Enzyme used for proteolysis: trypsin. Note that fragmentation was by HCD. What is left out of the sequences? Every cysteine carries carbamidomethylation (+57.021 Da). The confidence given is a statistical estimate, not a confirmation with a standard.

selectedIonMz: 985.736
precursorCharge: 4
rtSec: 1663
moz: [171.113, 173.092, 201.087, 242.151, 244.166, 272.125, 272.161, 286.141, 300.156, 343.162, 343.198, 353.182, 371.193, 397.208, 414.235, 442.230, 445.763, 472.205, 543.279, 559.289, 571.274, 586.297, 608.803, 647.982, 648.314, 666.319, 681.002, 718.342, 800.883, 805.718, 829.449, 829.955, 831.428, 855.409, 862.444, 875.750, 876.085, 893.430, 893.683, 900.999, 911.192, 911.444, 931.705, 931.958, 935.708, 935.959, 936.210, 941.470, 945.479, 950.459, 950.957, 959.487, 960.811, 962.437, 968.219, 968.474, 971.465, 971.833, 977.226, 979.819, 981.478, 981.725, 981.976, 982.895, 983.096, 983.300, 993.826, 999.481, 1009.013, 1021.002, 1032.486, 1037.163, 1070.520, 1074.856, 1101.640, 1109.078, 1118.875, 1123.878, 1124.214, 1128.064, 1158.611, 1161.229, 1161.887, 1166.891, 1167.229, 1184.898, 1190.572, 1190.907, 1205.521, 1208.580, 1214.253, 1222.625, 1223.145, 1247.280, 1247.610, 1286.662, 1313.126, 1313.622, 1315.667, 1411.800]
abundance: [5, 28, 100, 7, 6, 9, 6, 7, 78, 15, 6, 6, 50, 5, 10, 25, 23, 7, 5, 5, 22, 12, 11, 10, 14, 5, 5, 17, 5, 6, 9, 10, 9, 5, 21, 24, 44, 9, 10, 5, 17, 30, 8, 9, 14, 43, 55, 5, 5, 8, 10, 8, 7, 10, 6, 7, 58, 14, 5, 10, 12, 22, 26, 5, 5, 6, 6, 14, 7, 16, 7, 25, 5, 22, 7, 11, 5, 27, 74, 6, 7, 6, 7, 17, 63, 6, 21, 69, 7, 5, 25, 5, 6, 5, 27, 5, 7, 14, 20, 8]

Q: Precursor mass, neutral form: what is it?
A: The calculation (m/z − 1.00728) × 4 returns 3938.915 Da.

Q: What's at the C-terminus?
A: Arginine, symbol R.

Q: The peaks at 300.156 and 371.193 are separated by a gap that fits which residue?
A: The spacing comes out at 71.037. That corresponds to alanine (A), residue mass 71.037.

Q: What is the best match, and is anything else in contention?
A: AEVAAEFLNDRVPNCNVVPHFNKIQDFNDTFYR
Conf.: 99%

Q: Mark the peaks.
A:
| m/z | ion |
|---|---|
| 171.113 | int VA |
| 173.092 | a2 |
| 201.087 | b2 |
| 242.151 | int IQ |
| 272.125 | int AAE |
| 272.161 | a3 |
| 300.156 | b3 |
| 343.162 | int LND |
| 343.198 | a4 |
| 353.182 | b4-H2O |
| 371.193 | b4 |
| 414.235 | a5 |
| 442.230 | b5 |
| 543.279 | a6 |
| 571.274 | b6 |
| 586.297 | y4 |
| 608.803 | b11^2 |
| 647.982 | y15^3 |
| 648.314 | y15^3 13C |
| 681.002 | y16^3 |
| 718.342 | b7 |
| 831.428 | b8 |
| 875.750 | y21^3 |
| 876.085 | y21^3 13C |
| 935.708 | y31^4 |
| 935.959 | y31^4 13C |
| 936.210 | y31^4 13C2 |
| 945.479 | b9 |
| 950.459 | b17^2 |
| 950.957 | b17^2 13C |
| 960.811 | y23^3 |
| 962.437 | y7 |
| 971.465 | y15^2 |
| 981.478 | parent-NH3^4 |
| 981.725 | parent-NH3^4 13C |
| 981.976 | parent-NH3^4 13C2 |
| 1021.002 | y16^2 |
| 1037.163 | y25^3 |
| 1074.856 | y26^3 |
| 1118.875 | b29^3 |
| 1123.878 | y27^3 |
| 1124.214 | y27^3 13C |
| 1166.891 | y28^3 |
| 1167.229 | y28^3 13C |
| 1190.572 | b21^2 |
| 1205.521 | y9 |
| 1214.253 | y30^3 |
| 1247.280 | y31^3 |
| 1247.610 | b22^2 |
| 1313.126 | y21^2 |
| 1313.622 | y21^2 13C |
| 1315.667 | b12 |